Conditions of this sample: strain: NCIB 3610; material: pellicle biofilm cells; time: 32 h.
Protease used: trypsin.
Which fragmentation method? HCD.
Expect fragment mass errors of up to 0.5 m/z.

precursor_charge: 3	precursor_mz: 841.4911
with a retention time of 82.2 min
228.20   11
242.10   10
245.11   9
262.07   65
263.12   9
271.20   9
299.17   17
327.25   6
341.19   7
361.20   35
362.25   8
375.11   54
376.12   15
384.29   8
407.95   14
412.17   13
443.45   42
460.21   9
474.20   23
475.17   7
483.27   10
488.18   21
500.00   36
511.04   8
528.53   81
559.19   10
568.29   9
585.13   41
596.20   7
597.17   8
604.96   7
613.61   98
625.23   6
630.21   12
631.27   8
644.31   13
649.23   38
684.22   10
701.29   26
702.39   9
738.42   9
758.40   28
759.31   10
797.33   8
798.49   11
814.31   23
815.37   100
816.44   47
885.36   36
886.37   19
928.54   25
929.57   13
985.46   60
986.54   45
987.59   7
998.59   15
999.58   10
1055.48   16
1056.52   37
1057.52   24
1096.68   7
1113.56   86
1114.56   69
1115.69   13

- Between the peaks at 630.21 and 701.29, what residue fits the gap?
  The spacing comes out at 71.08. That corresponds to alanine (A), residue mass 71.04.

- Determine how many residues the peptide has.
  The peptide is 27 residues long.

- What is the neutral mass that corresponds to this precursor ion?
  It is 2521.451 Da, since (m/z − 1.00728) × 3 gives that value.

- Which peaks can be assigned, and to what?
  262.07 is y2 | 361.20 is y3 | 474.20 is y4 | 644.31 is y6 | 758.40 is y7 | 815.37 is y8 | 928.54 is y9 | 985.46 is y10 | 1056.52 is y11 | 1113.56 is y12 | 375.11 is b3 | 488.18 is b4 | 559.19 is b5 | 630.21 is b6 | 701.29 is b7 | 814.31 is b8 | 885.36 is b9 | 998.59 is b10 | 1055.48 is b11 | 1096.68 is y12-NH3 | 684.22 is b7-NH3 | 460.21 is a4 | 613.61 is b13++ or y13++ | 649.23 is y14++ or b14++ | 362.25 is y3 iso1 | 376.12 is b3 iso1 | 475.17 is y4 iso1 | 702.39 is b7 iso1 | 759.31 is y7 iso1 | 816.44 is y8 iso1 | 886.37 is b9 iso1 | 929.57 is y9 iso1 | 986.54 is y10 iso1 | 999.58 is b10 iso1 | 1057.52 is y11 iso1 | 1114.56 is y12 iso1

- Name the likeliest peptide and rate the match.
  M(+15.99)NLIAAAIAIGLGALGAGIGNGLIVSR (confidence 0.99)

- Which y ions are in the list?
  y2, y3, y4, y6, y7, y8, y9, y10, y11 and y12.